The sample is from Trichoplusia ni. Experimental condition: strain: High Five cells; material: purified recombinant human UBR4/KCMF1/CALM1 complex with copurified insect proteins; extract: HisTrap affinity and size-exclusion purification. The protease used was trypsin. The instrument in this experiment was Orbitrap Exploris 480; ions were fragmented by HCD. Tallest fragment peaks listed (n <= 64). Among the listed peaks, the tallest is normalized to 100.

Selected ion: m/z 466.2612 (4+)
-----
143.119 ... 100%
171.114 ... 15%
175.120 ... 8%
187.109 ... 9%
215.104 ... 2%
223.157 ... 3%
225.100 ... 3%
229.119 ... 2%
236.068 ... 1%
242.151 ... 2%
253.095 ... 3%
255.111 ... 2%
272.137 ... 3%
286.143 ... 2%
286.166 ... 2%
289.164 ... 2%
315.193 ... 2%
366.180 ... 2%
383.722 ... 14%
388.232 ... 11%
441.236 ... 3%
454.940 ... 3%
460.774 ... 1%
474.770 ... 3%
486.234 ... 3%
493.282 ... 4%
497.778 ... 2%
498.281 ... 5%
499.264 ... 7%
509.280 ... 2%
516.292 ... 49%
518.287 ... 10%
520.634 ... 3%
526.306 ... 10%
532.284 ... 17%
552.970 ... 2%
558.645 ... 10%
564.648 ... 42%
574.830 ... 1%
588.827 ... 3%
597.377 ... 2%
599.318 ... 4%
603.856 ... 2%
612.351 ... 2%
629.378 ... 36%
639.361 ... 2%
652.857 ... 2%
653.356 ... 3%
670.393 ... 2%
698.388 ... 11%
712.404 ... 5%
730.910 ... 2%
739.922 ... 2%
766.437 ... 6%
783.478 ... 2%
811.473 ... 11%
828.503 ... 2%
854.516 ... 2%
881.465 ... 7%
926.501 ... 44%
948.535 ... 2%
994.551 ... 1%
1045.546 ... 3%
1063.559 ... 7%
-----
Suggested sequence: GLDVDRLVIDHIQVNR
Reliability: 0.99
Mods: none
Calculated mass: 1861.0170 Da
Cleavages seen: 13 of 15
From protein: Large ribosomal subunit protein uL22 (LOC113503318, A0A7E5WJV7)
Protein's organism: Trichoplusia ni
Observed mass: 1861.016 Da
Marked peaks:
143.119 → a2+
171.114 → b2+
175.120 → y1+
187.109 → internal-DV-CO
215.104 → internal-DV
225.100 → internal-DH-CO
229.119 → internal-LD
242.151 → internal-IQ
253.095 → internal-DH
272.137 → y2-NH3+
286.143 → b3+
289.164 → y2+
315.193 → y5++
366.180 → internal-IDH
383.722 → y6++
388.232 → y3+
441.236 → y7++
454.940 → y11+++
486.234 → internal-DVDR
493.282 → y12+++
497.778 → y8++
498.281 → y4-H2O+
499.264 → y4-NH3+
516.292 → y4+
526.306 → y13+++
564.648 → y14+++
603.856 → y10++
612.351 → y5-NH3+
629.378 → y5+
730.910 → y12-NH3++
766.437 → y6+
881.465 → y7+
994.551 → y8+